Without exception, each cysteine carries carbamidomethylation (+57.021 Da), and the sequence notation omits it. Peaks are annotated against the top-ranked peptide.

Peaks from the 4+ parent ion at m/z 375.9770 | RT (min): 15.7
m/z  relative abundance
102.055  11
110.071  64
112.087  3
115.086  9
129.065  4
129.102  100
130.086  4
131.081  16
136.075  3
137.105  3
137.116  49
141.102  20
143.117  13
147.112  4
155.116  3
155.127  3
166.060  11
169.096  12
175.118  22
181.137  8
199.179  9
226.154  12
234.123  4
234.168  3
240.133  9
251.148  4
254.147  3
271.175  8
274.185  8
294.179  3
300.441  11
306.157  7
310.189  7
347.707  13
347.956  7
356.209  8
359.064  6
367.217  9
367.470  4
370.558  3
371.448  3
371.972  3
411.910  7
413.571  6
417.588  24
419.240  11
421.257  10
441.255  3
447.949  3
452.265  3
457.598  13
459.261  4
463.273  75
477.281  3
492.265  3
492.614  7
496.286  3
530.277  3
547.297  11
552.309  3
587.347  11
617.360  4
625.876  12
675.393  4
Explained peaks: 175.118 y1, 306.157 y2, 419.240 y3, 547.297 y4, 675.393 y5, 625.876 y9(2+), 417.588 y9(3+), 463.273 y10(3+), 347.707 y10(4+), 251.148 b2, 530.277 y4-NH3, 617.360 y9-NH3(2+), 110.071 imm H, 112.087 imm R-NH3, 136.075 imm Y, 347.956 y10(4+) iso1
Best hit: IHYRKKKQLMR (0.99)
Modifications: none | Elemental formula: C67H117N23O14S | Calculated monoisotopic mass: 1499.8871 Da | Share of listed intensity explained: 37% | Bond coverage: 7 of 10 | Protein: Large ribosomal subunit protein uL13 (RPL13A, P40429) | Protein's organism: Homo sapiens | Measured neutral mass: 1499.879 Da | Residues whose order the peaks leave open: Y3-K6

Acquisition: The biological material was derived from Homo sapiens. The sample: material: cell lysate; method: SILAC, Q Exactive; silac pair: MCF-10A vs MCF-7. Protease for the digest: trypsin. Precursors were fragmented using HCD.